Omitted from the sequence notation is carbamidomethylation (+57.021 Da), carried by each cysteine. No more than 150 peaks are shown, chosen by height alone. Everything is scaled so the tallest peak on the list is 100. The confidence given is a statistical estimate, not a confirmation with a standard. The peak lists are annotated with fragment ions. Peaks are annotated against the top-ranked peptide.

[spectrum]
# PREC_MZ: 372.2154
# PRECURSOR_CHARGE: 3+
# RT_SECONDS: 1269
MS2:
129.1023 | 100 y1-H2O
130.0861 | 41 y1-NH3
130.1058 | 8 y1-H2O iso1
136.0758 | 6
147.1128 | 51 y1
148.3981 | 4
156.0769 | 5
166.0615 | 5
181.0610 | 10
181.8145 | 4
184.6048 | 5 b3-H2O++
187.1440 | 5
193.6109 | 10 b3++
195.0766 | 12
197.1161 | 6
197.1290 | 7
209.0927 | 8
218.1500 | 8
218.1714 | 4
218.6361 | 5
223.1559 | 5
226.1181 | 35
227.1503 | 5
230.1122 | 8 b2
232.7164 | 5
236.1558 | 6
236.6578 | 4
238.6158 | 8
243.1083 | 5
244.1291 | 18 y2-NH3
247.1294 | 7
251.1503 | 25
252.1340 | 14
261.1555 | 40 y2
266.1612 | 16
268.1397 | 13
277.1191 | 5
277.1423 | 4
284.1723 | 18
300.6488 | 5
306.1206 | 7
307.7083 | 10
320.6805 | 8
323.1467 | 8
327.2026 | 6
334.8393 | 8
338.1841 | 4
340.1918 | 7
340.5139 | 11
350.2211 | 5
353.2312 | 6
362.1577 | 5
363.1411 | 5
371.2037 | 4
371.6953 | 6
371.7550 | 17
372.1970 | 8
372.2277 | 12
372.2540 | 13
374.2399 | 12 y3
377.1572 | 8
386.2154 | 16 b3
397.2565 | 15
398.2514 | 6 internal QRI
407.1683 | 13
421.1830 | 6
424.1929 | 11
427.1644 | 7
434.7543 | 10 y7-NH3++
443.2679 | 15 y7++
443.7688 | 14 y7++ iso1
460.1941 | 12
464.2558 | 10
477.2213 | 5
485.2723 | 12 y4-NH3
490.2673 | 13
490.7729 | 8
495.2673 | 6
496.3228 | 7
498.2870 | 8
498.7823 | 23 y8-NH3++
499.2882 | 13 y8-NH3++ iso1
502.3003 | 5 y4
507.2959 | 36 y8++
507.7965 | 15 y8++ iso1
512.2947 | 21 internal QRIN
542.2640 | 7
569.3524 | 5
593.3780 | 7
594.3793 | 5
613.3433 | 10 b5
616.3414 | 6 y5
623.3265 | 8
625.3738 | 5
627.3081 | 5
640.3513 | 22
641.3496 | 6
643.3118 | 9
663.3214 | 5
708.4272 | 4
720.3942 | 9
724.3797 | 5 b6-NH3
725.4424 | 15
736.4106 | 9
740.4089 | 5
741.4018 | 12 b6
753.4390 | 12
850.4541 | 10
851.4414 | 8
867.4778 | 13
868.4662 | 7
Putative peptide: TQRINQLNK
Confidence: 0.99
Mods: none | Chemical formula: C46H83N17O15 | Calculated monoisotopic mass: 1113.6255 Da | Error: -1.0 ppm | Backbone bonds with an ion: 8 of 8 | Source protein: Uncharacterized protein LOC113495061 isoform X1 (LOC113495061, A0A7E5VME9) | Protein's organism: Trichoplusia ni

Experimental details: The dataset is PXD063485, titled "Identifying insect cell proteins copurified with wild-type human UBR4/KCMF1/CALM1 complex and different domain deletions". Species sampled: Trichoplusia ni. The sample: strain: High Five cells; material: purified recombinant human UBR4/KCMF1/CALM1 complex with copurified insect proteins; extract: HisTrap affinity and size-exclusion purification. Digestion protease: trypsin. Setup: Orbitrap Exploris 480, HCD.